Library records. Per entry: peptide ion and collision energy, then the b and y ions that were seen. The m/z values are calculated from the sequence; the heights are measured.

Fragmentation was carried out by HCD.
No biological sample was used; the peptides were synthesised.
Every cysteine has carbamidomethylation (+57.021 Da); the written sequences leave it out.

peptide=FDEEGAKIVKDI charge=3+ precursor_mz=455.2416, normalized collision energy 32
{132.102, 52} [y1]|{247.129, 95} [y2]|{263.103, 64} [b2]|{358.239, 6} [y6++]|{375.224, 99} [y3]
{392.145, 11} [b3]|{393.758, 4} [y7++]|{422.269, 24} [y8++]|{474.292, 54} [y4]|{486.790, 34} [y9++]
{521.188, 5} [b4]|{551.311, 30} [y10++]|{587.376, 26} [y5]|{608.825, 100} [y11++]|{715.471, 28} [y6]
{786.508, 10} [y7]|{843.530, 36} [y8]|{890.425, 6} [b8]|{972.572, 30} [y9]

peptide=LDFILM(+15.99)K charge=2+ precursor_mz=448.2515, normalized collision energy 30
{147.113, 29} [y1]|{229.118, 72} [b2]|{294.148, 69} [y2]|{334.196, 3} [y5++]|{376.187, 39} [b3]
{391.709, 2} [y6++]|{407.232, 98} [y3]|{489.271, 12} [b4]|{520.316, 46} [y4]|{667.385, 100} [y5]
{782.412, 93} [y6]

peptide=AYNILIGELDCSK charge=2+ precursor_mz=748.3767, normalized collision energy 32
{147.113, 3} [y1]|{234.145, 6} [y2]|{235.108, 31} [b2]|{349.151, 82} [b3]|{376.168, 2} [y6++]
{394.175, 31} [y3]|{462.235, 33} [b4]|{509.202, 26} [y4]|{575.319, 13} [b5]|{622.286, 21} [y5]
{688.403, 2} [b6]|{751.329, 11} [y6]|{808.351, 100} [y7]|{921.435, 68} [y8]|{1034.519, 55} [y9]
{1147.603, 9} [y10]|{1261.646, 6} [y11]

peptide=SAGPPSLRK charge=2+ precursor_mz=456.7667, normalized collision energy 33
{147.113, 7} [y1]|{159.076, 16} [b2]|{216.098, 8} [b3]|{300.695, 9} [y5++]|{303.214, 1} [y2]
{313.151, 2} [b4]|{349.221, 47} [y6++]|{377.732, 32} [y7++]|{413.251, 6} [y8++]|{416.298, 2} [y3]
{503.330, 9} [y4]|{600.383, 100} [y5]|{697.436, 18} [y6]|{754.457, 34} [y7]|{766.421, 1} [b8]
{825.494, 1} [y8]

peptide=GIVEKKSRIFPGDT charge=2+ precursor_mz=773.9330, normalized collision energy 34
{120.066, 6} [y1]|{171.113, 56} [b2]|{235.092, 8} [y2]|{270.181, 43} [b3]|{292.114, 2} [y3]
{389.167, 100} [y4]|{399.224, 8} [b4]|{449.777, 10} [b8++]|{506.319, 4} [b9++]|{510.777, 2} [y9++]
{527.319, 1} [b5]|{536.235, 20} [y5]|{574.825, 12} [y10++]|{579.853, 18} [b10++]|{628.380, 7} [b11++]
{639.346, 6} [y11++]|{655.414, 3} [b6]|{656.890, 4} [b12++]|{688.880, 17} [y12++]|{714.404, 25} [b13++]
{742.446, 4} [b7]|{745.422, 2} [y13++]|{805.420, 8} [y7]|{892.452, 49} [y8]|{898.547, 15} [b8]
{1011.631, 11} [b9]|{1020.547, 67} [y9]|{1148.642, 38} [y10]|{1158.699, 51} [b10]|{1277.685, 40} [y11]
{1376.753, 14} [y12]|{1427.801, 1} [b13]

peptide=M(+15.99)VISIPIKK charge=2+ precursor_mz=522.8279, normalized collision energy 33
{147.113, 19} [y1]|{247.111, 51} [b2]|{275.208, 31} [y2]|{360.195, 35} [b3]|{388.292, 3} [y3]
{399.776, 3} [y7++]|{447.227, 4} [b4]|{485.345, 100} [y4]|{598.429, 13} [y5]|{685.461, 61} [y6]
{798.545, 96} [y7]|{897.613, 9} [y8]

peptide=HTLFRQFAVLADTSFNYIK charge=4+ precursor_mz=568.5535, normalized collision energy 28
{147.113, 10} [y1]|{239.114, 7} [b2]|{260.197, 6} [y2]|{342.689, 2} [y5++]|{386.205, 3} [y6++]
{392.217, 1} [b6++]|{423.260, 5} [y3]|{436.729, 4} [y7++]|{465.751, 5} [b7++]|{500.937, 2} [b13+++]
{501.269, 38} [b8++]|{537.303, 23} [y4]|{550.804, 100} [b9++]|{607.346, 45} [b10++]|{642.864, 20} [b11++]
{684.372, 35} [y5]|{700.378, 31} [b12++]|{750.902, 3} [b13++]|{771.404, 32} [y6]|{794.418, 1} [b14++]
{872.451, 12} [y7]|{924.973, 2} [b16++]|{987.478, 11} [y8]|{1001.532, 4} [b8]|{1058.515, 5} [y9]
{1100.600, 5} [b9]

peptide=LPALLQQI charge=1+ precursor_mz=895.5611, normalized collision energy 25
{132.102, 1} [y1]|{211.144, 6} [b2]|{260.160, 19} [y2]|{282.181, 30} [b3]|{388.219, 26} [y3]
{395.265, 73} [b4]|{501.303, 16} [y4]|{508.349, 66} [b5]|{614.387, 12} [y5]|{636.408, 100} [b6]
{685.424, 4} [y6]|{764.466, 92} [b7]|{782.477, 26} [y7]

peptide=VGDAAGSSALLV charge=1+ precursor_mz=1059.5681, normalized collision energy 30
{272.124, 32} [b3]|{343.161, 25} [b4]|{414.198, 41} [b5]|{471.220, 18} [b6]|{558.252, 23} [b7]
{645.284, 18} [b8]|{716.321, 100} [b9]|{829.405, 89} [b10]|{942.489, 27} [b11]

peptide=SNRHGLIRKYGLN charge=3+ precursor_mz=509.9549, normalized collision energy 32
{133.061, 100} [y1]|{246.145, 6} [y2]|{248.125, 6} [b4++]|{276.635, 11} [b5++]|{333.178, 11} [b6++]
{358.183, 11} [b3]|{389.720, 3} [b7++]|{467.770, 9} [b8++]|{517.311, 3} [y9++]|{531.818, 11} [b9++]
{552.264, 6} [b5]|{585.841, 9} [y10++]|{613.349, 9} [b10++]|{641.860, 54} [b11++]|{665.348, 6} [b6]
{698.402, 83} [b12++]|{863.510, 3} [y7]

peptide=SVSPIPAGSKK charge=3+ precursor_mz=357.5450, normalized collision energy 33
{147.113, 9} [y1]|{187.108, 22} [b2]|{274.140, 6} [b3]|{275.208, 11} [y2]|{294.179, 21} [y6++]
{362.240, 5} [y3]|{371.193, 5} [b4]|{419.261, 21} [y4]|{484.277, 2} [b5]|{490.298, 25} [y5]
{587.351, 100} [y6]|{700.435, 8} [y7]|{797.488, 1} [y8]

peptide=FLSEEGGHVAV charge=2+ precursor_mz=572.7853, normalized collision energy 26
{118.086, 12} [y1]|{189.123, 6} [y2]|{261.160, 42} [b2]|{348.192, 8} [b3]|{442.709, 4} [y9++]
{478.727, 5} [b9++]|{499.251, 4} [y10++]|{514.246, 7} [b10++]|{539.294, 9} [y6]|{668.336, 15} [y7]
{797.379, 13} [y8]|{884.411, 100} [y9]|{956.447, 4} [b9]|{997.495, 9} [y10]|{1027.484, 6} [b10]